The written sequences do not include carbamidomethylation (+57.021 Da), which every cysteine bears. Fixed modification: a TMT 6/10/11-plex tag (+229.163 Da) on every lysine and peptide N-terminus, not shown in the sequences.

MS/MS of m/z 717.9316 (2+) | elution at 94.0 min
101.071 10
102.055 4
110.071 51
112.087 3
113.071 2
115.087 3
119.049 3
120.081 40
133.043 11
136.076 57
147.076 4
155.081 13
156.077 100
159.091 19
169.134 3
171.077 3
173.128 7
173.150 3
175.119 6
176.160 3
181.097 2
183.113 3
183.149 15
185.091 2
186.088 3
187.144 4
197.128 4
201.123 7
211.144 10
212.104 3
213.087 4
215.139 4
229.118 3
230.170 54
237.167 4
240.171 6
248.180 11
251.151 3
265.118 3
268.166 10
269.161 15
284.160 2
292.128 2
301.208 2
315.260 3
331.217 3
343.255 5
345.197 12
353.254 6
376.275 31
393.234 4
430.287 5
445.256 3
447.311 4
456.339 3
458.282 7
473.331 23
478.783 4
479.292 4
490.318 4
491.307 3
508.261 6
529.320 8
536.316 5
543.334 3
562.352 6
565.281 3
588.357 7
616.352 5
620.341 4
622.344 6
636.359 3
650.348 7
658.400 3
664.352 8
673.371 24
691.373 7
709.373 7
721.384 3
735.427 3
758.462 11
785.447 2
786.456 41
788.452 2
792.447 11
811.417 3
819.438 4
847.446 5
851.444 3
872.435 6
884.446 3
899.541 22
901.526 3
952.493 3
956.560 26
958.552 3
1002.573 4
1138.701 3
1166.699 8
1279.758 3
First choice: DIASGLIGPLIH 99%
Error: +2.9 ppm; Backbone bonds with an ion: 10 of 11; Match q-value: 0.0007; Peptide ends: one end was not made by the enzyme; Order taken from the database: P9-L10
Peak assignments:
- 110.071: H immonium
- 156.077: y1+
- 230.170: intact tag
- 251.151: y2-H2O+
- 268.166: int. IGP
- 269.161: y2+
- 345.197: b1+
- 430.287: a2+
- 458.282: b2+
- 529.320: b3+
- 536.316: y5+
- 588.357: a4+
- 616.352: b4+
- 673.371: b5+
- 758.462: a6+
- 786.456: b6+
- 899.541: b7+
- 956.560: b8+
- 1138.701: a10+
- 1166.699: b10+

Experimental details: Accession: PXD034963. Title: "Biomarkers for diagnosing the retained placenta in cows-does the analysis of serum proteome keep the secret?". Organism: Bos taurus. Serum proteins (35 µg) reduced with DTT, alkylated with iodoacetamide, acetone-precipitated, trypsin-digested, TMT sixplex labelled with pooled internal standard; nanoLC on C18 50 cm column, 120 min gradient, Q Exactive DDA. Protein cleavage by trypsin. The instrument was Q Exactive.